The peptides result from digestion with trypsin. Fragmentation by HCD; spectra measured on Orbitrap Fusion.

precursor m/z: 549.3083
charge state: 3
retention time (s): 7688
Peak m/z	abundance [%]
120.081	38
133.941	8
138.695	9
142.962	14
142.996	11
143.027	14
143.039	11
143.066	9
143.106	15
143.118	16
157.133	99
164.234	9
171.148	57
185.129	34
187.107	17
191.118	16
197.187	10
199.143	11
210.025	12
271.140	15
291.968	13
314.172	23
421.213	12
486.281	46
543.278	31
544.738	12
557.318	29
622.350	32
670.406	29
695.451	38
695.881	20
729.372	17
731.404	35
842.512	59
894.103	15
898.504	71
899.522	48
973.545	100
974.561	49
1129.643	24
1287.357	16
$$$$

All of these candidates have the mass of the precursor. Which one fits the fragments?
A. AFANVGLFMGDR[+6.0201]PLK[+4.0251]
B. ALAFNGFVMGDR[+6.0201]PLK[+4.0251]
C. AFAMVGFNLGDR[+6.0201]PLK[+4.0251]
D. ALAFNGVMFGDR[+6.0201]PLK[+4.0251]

Option D. Matched b and y ion counts: 2 for A, 6 for B, 1 for C and 8 for D.

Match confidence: confident
Assignments: 120.081 -> imm F; 157.133 -> a2; 185.129 -> b2; 271.140 -> internal NGV; 622.350 -> y11++; 695.451 -> y6; 695.881 -> y12++; 731.404 -> y13++; 842.512 -> y7; 973.545 -> y8; 1129.643 -> y10